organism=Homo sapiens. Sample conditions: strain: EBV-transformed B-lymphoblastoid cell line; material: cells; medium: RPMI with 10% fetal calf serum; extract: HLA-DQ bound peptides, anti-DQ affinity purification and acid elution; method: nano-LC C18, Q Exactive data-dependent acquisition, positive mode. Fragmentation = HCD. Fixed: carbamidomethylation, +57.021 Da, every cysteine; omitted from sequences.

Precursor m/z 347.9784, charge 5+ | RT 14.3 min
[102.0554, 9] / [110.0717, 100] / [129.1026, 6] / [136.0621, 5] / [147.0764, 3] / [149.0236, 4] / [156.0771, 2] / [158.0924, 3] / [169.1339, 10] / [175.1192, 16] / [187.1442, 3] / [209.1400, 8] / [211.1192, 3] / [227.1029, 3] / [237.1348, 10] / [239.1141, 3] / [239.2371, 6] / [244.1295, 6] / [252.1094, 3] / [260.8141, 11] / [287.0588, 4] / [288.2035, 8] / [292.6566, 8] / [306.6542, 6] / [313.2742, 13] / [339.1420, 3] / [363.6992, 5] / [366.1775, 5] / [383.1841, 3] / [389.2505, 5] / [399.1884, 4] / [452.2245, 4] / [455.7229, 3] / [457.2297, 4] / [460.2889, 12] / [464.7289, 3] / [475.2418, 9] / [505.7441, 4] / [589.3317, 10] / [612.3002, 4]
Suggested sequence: HVTHHPVSDHEATLR
Probability correct: 0.99
Monoisotopic mass: 1734.8550 Da; Share of listed intensity explained: 70%; Measured neutral mass: 1734.856 Da; Residues whose order the peaks leave open: H1-V2, T3-H4, P6-V7, S8-D9
Peaks accounted for:
102.06	immonium E
110.07	immonium H
158.09	y1-NH3
175.12	y1
209.14	a2
211.12	int TH-CO
237.13	b2
239.11	int TH
288.20	y2
306.65	b5++
363.70	y6++
383.18	b10+++
389.25	y3
399.19	int PVSD
455.72	y8-H2O++
457.23	b4-H2O
460.29	y4
464.73	y8++
475.24	b4
505.74	b9++
589.33	y5
612.30	b5